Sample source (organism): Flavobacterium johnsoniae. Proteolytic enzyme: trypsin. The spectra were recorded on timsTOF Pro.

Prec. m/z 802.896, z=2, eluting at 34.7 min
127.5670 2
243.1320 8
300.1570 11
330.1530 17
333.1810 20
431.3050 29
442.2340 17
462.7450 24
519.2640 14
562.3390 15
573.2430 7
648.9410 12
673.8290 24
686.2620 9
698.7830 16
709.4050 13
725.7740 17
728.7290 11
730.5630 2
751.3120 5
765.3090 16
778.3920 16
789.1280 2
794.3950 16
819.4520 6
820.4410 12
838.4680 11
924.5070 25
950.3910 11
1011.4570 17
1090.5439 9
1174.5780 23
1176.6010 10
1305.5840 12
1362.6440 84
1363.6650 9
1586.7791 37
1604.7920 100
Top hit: LEGMSYSQFMGKVK
Match probability: 0.99
Other candidates: none in contention
Molecular formula: C71H113N17O21S2 | Share of listed intensity explained: 38% | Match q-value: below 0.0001 | Protein: Large ribosomal subunit protein bL20 (rplT, A5FP04) | Measured neutral mass: 1603.777 Da | Order taken from the database: L1-E2, S5-Y6, S7-Q8, G11-K14
Peak assignments: 243.1320 (b2); 300.1570 (b3); 431.3050 (y4); 462.7450 (y8++); 562.3390 (y5); 709.4050 (y6); 794.3950 (p-NH3++); 820.4410 (y7-NH3); 924.5070 (y8); 1174.5780 (y10); 1362.6440 (y12)